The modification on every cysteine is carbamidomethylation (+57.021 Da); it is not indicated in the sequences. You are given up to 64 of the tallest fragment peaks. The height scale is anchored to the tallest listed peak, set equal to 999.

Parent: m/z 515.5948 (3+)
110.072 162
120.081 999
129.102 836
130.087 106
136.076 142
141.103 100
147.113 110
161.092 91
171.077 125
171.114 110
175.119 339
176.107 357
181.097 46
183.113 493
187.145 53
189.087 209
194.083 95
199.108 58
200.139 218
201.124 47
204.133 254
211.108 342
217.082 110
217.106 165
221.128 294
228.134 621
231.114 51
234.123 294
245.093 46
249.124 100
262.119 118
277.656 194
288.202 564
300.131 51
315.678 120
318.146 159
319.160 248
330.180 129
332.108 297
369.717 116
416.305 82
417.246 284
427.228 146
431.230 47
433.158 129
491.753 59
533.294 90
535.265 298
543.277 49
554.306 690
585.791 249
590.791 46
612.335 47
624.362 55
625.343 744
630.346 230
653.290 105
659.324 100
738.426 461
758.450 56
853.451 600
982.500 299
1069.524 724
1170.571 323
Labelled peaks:
* 175.119 = y1
* 288.202 = y2
* 417.246 = y3
* 554.306 = y4
* 277.656 = y4^2
* 625.343 = y5
* 738.426 = y6
* 369.717 = y6^2
* 853.451 = y7
* 427.228 = y7^2
* 982.500 = y8
* 491.753 = y8^2
* 1069.524 = y9
* 535.265 = y9^2
* 1170.571 = y10
* 585.791 = y10^2
* 659.324 = y11^2
* 228.134 = b2
* 211.108 = b2-17
* 200.139 = a2
* 161.092 = int TS-28
* 171.077 = int TS-18
* 189.087 = int TS
* 217.082 = int SE
* 221.128 = int FT-28
* 231.114 = int FT-18
* 234.123 = int NF-28
* 249.124 = int FT
* 262.119 = int NF
* 332.108 = int SED
* 433.158 = int TSED
* 110.072 = immonium H
* 120.081 = immonium F
Likeliest peptide: LNFTSEDLAHQ(+0.98)IR
P(correct): 0.99
Modified residues: deamidation on Q11; Chemical formula: C67H105N19O23; Precursor mass error: -0.3 ppm; Explained intensity: 70%; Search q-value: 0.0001; Observed mass: 1543.763 Da; Order not fixed by the main ion series: L1-N2

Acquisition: The sample originates from Streptococcus mutans serotype C. The sample: material: cytoplasmic membrane; medium: Terleckyj defined medium; genotype: sfp deletion. The digestion used trypsin. Recorded on Q Exactive HF.